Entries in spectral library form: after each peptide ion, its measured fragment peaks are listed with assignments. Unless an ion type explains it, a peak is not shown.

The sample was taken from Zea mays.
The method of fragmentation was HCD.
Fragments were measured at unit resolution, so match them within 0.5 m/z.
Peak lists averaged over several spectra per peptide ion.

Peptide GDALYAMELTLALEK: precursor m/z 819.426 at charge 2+
244.09 = 100.0 b3 | 1118.58 = 81.4 y10 | 1281.65 = 60.7 y11 | 1047.53 = 54.2 y9 | 329.13 = 39.9 a4
916.52 = 36.2 y8 | 1119.69 = 31.9 y10 isotope | 787.42 = 28.9 y7 | 1282.66 = 28.2 y11 isotope | 389.16 = 23.1 y3
1048.52 = 22.4 y9 isotope | 573.31 = 21.3 y5 | 641.33 = 17.6 y11++ | 276.18 = 14.5 y2 | 563.26 = 7.9 a6
Estimated probability: 99%

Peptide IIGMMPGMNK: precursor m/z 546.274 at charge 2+
199.13 = 100.0 a2 | 865.27 = 73.2 y8 | 866.26 = 34.0 y8 isotope | 677.22 = 22.5 y6 | 227.13 = 21.9 b2
284.13 = 18.8 b3 | 261.11 = 17.5 y2 | 528.20 = 11.9 b5-H2O | 978.34 = 10.8 y9 | 449.08 = 9.5 y4
678.20 = 9.1 y6 isotope | 147.16 = 8.4 y1 | 392.15 = 8.3 y3 | 808.30 = 7.8 y7 | 244.06 = 7.0 y2-NH3
Estimated probability: 99%

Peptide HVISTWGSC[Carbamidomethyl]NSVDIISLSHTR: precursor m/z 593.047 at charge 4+
700.50 = 100.0 y6 | 159.21 = 70.8 immonium W | 813.56 = 61.8 y7 | 1041.68 = 48.6 y9 | 614.45 = 45.4 y11++
500.38 = 44.0 y4 | 237.26 = 37.2 b2 | 350.45 = 31.2 b3 | 701.49 = 30.3 y6 isotope | 209.29 = 28.0 a2
175.22 = 27.3 y1 | 814.62 = 26.9 y7 isotope | 520.48 = 26.8 b5-H2O | 332.40 = 23.9 b3-H2O | 613.48 = 22.7 y5
926.67 = 21.7 y8 | 1042.67 = 21.7 y9 isotope | 538.39 = 19.6 b5 | 207.29 = 15.4 y3++ | 413.34 = 14.7 y3
501.42 = 14.4 y4 isotope | 407.39 = 14.3 y7++ | 1038.63 = 13.5 b19-H2O++ | 671.62 = 13.2 y12++ | 419.34 = 12.5 b4-H2O
1140.76 = 12.2 y10 | 823.69 = 12.0 y15++ | 724.55 = 11.5 b6
Estimated probability: 99%

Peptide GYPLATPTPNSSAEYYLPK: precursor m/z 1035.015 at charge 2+
1466.86 = 100.0 y13 | 1467.82 = 82.9 y13 isotope | 244.20 = 48.7 y2 | 1268.71 = 36.8 y11 | 575.43 = 34.7 a6
474.38 = 34.1 a5 | 1269.73 = 30.6 y11 isotope | 318.22 = 30.6 b3 | 1567.88 = 28.1 y14 | 603.38 = 26.1 b6
784.65 = 23.4 y14++ | 1568.83 = 21.6 y14 isotope | 916.29 = 19.1 y17-H2O++ | 635.05 = 18.8 y11++ | 502.42 = 17.4 b5 or y4-H2O
585.38 = 16.4 b6-H2O | 925.29 = 15.5 y17++ | 357.28 = 14.0 y3 | 1638.89 = 13.1 y15 | 226.16 = 12.9 y2-H2O
683.42 = 12.5 y5 | 204.14 = 12.3 b2-NH3 | 339.30 = 12.3 y3-H2O | 193.22 = 9.9 a2 | 970.64 = 9.8 y8
604.34 = 9.6 b6 isotope | 520.39 = 9.0 y4 | 1369.71 = 9.0 y12 | 1639.91 = 8.7 y15 isotope | 431.29 = 8.4 b4
1057.55 = 7.9 y9 | 147.18 = 7.6 y1
Estimated probability: 99%

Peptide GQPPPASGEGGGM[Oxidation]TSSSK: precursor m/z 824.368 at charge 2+
732.15 = 100.0 y16++ | 683.54 = 34.5 y15++ | 635.04 = 9.9 y14++ | 1268.61 = 9.8 y14 | 186.13 = 6.5 b2
1269.62 = 5.1 y14 isotope | 723.09 = 4.4 y16-H2O++ | 1365.63 = 4.3 y15 | 169.12 = 3.6 b2-NH3 | 1100.51 = 3.0 y12
1366.64 = 3.0 y15 isotope | 1013.48 = 2.6 y11 | 827.49 = 2.5 y9 | 1462.80 = 2.2 y16 | 234.25 = 1.5 y2
321.22 = 1.4 y3 | 363.23 = 1.4 b4-NH3 | 147.15 = 1.3 y1 | 283.22 = 1.2 b3 | 1463.90 = 1.1 y16 isotope
1101.47 = 1.0 y12 isotope
Estimated probability: 99%